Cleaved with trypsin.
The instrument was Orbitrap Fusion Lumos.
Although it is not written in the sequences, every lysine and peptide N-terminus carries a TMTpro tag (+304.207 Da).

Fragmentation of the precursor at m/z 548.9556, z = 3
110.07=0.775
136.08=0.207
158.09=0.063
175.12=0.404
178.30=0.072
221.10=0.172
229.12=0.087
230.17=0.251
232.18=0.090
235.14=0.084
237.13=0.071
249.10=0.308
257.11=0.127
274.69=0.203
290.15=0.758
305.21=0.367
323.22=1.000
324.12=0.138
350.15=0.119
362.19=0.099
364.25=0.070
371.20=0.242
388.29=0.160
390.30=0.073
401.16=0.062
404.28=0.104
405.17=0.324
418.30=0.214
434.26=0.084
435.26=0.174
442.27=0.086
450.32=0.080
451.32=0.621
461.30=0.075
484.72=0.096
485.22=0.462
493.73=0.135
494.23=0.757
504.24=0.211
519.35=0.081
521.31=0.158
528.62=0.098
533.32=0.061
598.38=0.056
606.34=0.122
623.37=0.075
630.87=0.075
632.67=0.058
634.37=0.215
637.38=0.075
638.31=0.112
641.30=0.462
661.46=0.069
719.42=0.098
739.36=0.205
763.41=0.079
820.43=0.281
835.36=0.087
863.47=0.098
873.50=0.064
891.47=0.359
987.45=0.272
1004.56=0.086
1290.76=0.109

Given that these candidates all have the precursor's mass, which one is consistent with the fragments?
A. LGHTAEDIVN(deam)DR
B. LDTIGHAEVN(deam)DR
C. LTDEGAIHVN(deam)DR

Result: C, LTDEGAIHVN(deam)DR.

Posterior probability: 99%
Interpreted peaks: 175.12 -> y1, 290.15 -> y2, 405.17 -> y3, 504.24 -> y4, 641.30 -> y5, 418.30 -> b1, 519.35 -> b2, 634.37 -> b3, 763.41 -> b4, 820.43 -> b5, 891.47 -> b6, 1004.56 -> b7, 158.09 -> y1-NH3, 390.30 -> a1, 863.47 -> a6, 110.07 -> H immonium, 305.21 -> intact tag